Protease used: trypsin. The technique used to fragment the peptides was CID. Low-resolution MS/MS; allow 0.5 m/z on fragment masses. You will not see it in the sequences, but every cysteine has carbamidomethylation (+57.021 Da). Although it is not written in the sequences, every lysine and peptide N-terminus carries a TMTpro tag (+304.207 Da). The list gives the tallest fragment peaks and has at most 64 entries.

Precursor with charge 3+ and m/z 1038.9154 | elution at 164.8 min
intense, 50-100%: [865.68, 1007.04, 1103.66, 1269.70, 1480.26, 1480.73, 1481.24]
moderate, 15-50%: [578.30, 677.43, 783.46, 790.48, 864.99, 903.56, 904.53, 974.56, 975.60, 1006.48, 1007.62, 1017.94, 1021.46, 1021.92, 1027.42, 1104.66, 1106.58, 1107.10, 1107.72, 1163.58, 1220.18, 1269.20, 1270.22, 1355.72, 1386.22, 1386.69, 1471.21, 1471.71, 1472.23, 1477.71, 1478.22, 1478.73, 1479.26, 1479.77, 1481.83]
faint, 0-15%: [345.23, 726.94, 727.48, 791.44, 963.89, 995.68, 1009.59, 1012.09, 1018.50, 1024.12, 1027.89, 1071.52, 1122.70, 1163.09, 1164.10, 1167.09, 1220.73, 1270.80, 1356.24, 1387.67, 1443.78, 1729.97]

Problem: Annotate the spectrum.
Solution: 345.23 y3; 578.30 b3; 677.43 b4; 726.94 y13++; 783.46 y7; 790.48 b5; 864.99 y15++; 903.56 b6; 904.53 b6 13C; 974.56 b7; 975.60 b7 13C; 1007.04 y18++; 1009.59 y9-NH3; 1071.52 y19++; 1103.66 b8; 1104.66 b8 13C; 1107.10 y20++; 1122.70 y10-NH3; 1163.58 y21++; 1167.09 b19++; 1220.18 y22++; 1269.70 y23++; 1355.72 y25++; 1386.22 b23++; 1386.69 b11; 1387.67 b11 13C; 1471.21 b25++

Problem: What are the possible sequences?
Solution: TGDVLLAEPADFESLLLSRPVLEGLR
Chance of being right: 0.99

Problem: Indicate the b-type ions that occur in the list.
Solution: b3, b4, b5, b6, b7, b8, b11, b19, b23 and b25.

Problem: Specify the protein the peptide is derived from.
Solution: Probable ATP-dependent RNA helicase DDX20 (DDX20, Q9UHI6), residues 53 to 78.

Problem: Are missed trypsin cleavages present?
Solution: Missed sites: 0.

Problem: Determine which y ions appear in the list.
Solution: y3, y7, y13, y15, y18, y19, y20, y21, y22, y23 and y25.